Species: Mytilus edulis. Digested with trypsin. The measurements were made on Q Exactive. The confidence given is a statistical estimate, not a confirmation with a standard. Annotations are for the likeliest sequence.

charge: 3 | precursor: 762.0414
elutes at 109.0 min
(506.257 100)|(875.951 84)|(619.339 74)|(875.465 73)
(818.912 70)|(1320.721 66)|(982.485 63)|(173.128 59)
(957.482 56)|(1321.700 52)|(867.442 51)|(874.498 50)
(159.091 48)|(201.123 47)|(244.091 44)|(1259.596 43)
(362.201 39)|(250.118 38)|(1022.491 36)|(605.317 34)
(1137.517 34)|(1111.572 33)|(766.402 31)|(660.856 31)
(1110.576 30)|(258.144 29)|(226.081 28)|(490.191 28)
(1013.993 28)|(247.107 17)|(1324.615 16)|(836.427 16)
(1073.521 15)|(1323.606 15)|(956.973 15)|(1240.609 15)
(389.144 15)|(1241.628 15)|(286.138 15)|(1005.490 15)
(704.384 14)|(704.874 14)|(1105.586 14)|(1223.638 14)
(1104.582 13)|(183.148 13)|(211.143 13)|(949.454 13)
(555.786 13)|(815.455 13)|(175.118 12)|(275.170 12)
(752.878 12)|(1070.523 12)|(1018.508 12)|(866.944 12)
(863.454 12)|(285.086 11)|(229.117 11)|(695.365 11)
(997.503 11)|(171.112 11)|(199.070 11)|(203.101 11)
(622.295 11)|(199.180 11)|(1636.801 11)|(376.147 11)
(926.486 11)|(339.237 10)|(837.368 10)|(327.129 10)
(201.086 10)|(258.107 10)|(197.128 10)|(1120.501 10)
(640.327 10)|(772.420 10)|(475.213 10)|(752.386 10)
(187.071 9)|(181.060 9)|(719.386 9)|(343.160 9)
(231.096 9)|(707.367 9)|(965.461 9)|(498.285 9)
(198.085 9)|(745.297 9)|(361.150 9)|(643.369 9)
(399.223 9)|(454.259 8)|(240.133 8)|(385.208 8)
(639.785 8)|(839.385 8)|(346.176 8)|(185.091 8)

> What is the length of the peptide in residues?
Residue count: 21.

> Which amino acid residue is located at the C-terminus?
Lysine [K].

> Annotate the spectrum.
258.107 → b3
258.144 → y2-NH3
275.170 → y2
339.237 → int PLK
343.160 → int LDN
362.201 → y3
506.257 → y5
555.786 → y10^2+
619.339 → y6
660.856 → y12^2+
695.365 → y13-H2O^2+
704.384 → y13^2+
752.386 → y14-H2O^2+
752.878 → y14-NH3^2+
766.402 → y7
818.912 → y15^2+
866.944 → y16-NH3^2+
867.442 → y8
875.465 → y16^2+
956.973 → y17^2+
965.461 → y9-NH3
982.485 → y9
1005.490 → b19^2+
1013.993 → y18^2+
1110.576 → y10
1111.572 → y10 isotope
1320.721 → y12
1636.801 → y15

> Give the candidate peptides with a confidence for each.
GAENYLDNSPLKDTFLGSSQK [confident]

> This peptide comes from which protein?
Cytochrome P450 (MEDL_14153, A0A8S3QR26), residues 94 to 114.